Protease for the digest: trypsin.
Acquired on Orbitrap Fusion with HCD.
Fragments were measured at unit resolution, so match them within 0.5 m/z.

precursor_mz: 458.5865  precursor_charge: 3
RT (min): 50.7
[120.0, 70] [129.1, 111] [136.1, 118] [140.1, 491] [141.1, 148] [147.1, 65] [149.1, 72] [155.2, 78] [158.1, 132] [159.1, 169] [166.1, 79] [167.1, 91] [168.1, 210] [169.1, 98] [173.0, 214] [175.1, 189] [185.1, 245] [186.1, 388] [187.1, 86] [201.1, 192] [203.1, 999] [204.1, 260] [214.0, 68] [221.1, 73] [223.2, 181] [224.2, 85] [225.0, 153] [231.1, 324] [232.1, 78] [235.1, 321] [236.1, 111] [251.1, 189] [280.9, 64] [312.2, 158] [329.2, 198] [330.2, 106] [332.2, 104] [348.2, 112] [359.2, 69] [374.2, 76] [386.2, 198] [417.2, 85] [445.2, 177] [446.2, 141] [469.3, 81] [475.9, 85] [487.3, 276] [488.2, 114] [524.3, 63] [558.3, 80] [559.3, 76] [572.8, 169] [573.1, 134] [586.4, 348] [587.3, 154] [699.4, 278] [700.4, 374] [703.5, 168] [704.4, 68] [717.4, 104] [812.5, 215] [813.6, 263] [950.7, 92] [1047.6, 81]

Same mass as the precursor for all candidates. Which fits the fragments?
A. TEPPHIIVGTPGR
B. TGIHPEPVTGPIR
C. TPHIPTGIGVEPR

Choose A, TEPPHIIVGTPGR.

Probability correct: 99%
Fragment assignments:
158.1,y_1-NH3
175.1,y_1
203.1,a_2
231.1,b_2
312.2,y_3-NH3
329.2,y_3
469.3,y_5-H2O
487.3,y_5
488.2,y_5 13C
524.3,y_10++
586.4,y_6
587.3,y_6 13C
699.4,y_7
812.5,y_8